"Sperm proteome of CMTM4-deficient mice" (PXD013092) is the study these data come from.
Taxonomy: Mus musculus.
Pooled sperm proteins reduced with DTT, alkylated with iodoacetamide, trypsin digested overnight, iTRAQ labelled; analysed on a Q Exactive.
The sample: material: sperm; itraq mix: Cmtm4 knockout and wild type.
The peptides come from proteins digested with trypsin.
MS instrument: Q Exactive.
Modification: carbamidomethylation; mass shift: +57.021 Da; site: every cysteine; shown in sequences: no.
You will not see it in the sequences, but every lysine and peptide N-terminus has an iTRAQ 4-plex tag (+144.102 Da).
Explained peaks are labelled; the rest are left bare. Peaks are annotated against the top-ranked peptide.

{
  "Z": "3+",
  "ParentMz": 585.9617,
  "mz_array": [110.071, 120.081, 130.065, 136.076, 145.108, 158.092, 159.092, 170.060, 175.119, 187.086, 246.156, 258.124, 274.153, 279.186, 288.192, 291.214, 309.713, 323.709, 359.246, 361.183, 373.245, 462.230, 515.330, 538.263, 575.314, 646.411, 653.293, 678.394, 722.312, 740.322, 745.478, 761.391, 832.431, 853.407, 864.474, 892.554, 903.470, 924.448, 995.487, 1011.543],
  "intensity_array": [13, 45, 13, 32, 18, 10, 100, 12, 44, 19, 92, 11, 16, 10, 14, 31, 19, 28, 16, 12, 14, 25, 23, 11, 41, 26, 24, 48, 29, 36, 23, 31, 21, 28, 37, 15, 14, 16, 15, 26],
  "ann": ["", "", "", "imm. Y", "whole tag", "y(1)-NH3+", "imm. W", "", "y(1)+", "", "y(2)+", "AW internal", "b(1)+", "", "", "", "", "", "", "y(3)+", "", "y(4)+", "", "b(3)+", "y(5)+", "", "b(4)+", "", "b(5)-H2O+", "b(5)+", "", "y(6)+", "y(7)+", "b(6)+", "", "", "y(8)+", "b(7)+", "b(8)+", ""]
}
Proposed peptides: {"ETYN[Deamidated]SLAAWLTDAR": "99%"}
Mods: deamidation on N4; Theoretical neutral mass: 1754.8597 Da; Precursor mass error: +2.0 ppm; Explained intensity: 59%; Bond coverage: 12 of 13; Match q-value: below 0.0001; Protein match: Ras-related protein Rab-4B (Rab4b, Q91ZR1); Observed mass: 1754.863 Da; Residues whose order the peaks leave open: T2-Y3